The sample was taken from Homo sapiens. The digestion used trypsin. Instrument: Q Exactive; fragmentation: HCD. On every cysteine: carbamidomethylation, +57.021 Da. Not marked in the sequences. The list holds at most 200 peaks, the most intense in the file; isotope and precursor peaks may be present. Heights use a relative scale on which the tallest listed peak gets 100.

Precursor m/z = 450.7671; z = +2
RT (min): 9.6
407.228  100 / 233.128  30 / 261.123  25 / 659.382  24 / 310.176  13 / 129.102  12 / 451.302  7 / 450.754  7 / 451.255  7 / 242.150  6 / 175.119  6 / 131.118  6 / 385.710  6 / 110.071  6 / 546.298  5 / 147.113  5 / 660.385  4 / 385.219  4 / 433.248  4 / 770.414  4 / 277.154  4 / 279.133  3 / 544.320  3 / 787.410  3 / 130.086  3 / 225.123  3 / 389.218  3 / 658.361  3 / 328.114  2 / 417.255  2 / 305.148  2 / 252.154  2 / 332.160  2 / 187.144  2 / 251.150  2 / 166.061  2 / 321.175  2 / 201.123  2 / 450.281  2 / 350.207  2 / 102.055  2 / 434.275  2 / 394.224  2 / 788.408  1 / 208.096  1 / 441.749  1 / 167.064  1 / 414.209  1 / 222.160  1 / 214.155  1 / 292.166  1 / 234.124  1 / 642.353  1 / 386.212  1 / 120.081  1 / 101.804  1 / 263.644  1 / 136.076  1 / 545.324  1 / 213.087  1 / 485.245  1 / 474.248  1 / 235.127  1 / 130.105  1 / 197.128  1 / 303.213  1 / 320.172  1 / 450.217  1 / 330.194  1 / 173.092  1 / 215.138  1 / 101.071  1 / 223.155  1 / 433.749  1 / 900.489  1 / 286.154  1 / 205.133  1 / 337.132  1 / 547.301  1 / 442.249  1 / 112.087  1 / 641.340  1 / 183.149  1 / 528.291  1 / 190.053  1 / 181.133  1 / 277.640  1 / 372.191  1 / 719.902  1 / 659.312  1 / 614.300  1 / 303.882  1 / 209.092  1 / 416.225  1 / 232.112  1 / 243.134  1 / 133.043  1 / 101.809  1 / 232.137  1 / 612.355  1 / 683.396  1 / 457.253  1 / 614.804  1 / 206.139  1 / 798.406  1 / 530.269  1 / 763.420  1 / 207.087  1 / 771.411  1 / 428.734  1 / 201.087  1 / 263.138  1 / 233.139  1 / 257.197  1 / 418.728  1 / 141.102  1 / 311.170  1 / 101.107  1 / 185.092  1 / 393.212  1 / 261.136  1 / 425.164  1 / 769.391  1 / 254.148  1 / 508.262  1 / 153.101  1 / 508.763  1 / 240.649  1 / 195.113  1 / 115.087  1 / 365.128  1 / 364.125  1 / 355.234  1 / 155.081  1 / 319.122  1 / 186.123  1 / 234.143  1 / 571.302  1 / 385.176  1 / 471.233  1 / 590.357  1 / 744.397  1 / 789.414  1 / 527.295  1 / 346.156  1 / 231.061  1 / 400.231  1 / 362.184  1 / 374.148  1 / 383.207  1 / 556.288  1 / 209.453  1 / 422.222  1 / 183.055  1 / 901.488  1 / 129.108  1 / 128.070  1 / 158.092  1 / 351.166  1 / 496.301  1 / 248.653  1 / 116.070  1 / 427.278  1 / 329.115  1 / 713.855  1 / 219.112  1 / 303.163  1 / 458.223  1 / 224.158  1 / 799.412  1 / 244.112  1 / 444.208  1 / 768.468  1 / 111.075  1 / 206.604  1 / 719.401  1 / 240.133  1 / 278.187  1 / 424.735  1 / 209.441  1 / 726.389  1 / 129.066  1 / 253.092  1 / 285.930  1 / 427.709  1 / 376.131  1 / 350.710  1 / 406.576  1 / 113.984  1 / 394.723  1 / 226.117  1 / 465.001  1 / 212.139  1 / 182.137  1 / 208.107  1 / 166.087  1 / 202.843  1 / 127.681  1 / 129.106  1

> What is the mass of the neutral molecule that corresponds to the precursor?
899.520 Da [(m/z − 1.00728) × 2].

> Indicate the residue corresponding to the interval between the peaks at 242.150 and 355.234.
Taking the difference yields 113.084, in agreement with leucine or isoleucine (L/I), residue mass 113.084.

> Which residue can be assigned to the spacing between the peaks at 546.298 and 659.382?
Gap of 113.084 observed, consistent with residue mass 113.084 for leucine or isoleucine (L/I).

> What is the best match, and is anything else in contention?
LQLENKR (0.98)

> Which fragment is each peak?
immonium Q at 101.071, immonium K at 101.107, immonium E at 102.055, immonium R-NH3 at 112.087, y1-NH3 at 158.092, y1 at 175.119, a2 at 214.155, b2-NH3 at 225.123, b2 at 242.150, y2 at 303.213, y5 2+ at 330.194, b3 at 355.234, y6-H2O 2+ at 385.219, y6-NH3 2+ at 385.710, y6-NH3 2+ isotope at 386.212, y6 2+ at 394.224, y6 2+ isotope at 394.723, y3-NH3 at 400.231, y3 at 417.255, y4-H2O at 528.291, y4 at 546.298, y4 isotope at 547.301, y5-NH3 at 642.353, y5 at 659.382, y5 isotope at 660.385, y6-NH3 at 770.414, y6-NH3 isotope at 771.411